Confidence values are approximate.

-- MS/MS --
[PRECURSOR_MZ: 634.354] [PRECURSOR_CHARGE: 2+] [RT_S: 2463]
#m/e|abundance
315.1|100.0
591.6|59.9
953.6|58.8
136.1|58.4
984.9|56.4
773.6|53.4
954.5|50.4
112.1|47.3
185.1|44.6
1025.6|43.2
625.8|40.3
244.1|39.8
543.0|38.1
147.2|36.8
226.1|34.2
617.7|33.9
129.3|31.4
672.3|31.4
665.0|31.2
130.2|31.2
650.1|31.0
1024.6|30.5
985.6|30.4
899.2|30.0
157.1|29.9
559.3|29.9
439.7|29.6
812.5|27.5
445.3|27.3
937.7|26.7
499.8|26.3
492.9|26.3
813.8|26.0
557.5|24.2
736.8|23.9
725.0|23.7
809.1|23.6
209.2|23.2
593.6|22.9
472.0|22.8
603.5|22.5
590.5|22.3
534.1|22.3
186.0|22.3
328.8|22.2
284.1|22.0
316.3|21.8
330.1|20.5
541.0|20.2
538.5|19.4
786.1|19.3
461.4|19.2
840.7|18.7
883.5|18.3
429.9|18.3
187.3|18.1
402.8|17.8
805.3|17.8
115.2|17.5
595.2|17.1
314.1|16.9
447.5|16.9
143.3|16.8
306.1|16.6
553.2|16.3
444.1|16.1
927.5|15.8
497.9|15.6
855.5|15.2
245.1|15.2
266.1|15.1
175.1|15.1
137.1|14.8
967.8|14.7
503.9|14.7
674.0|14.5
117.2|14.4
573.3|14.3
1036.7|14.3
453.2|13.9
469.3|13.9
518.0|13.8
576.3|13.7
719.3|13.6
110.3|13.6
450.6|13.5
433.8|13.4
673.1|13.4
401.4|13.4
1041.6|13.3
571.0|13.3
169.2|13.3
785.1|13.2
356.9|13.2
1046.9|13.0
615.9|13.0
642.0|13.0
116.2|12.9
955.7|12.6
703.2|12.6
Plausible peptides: {"SPVGDIRIDAPK": "98%"}
Elemental formula: C55H94N16O18; Calculated mass: 1266.6932 Da; Matched intensity: 19%; Backbone bonds with an ion: 7 of 11
Annotation:
* 147.2 = y1
* 157.1 = a2
* 185.1 = b2
* 226.1 = y2-H2O
* 244.1 = y2
* 266.1 = b3-H2O
* 284.1 = b3
* 315.1 = y3
* 812.5 = y7
* 927.5 = y8
* 953.6 = b9
* 1024.6 = b10

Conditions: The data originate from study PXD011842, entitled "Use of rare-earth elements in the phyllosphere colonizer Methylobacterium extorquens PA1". The sample was sourced from Methylorubrum extorquens PA1. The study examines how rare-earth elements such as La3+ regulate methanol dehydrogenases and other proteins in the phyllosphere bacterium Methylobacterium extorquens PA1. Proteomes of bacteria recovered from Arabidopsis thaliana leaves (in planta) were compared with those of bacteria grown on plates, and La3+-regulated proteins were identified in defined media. Sample conditions: strain: PA1; material: bacterial cells. Proteolysis: trypsin. Which instrument and fragmentation? Orbitrap Fusion and HCD. Fragment masses are of low resolution, good to about 0.5 m/z.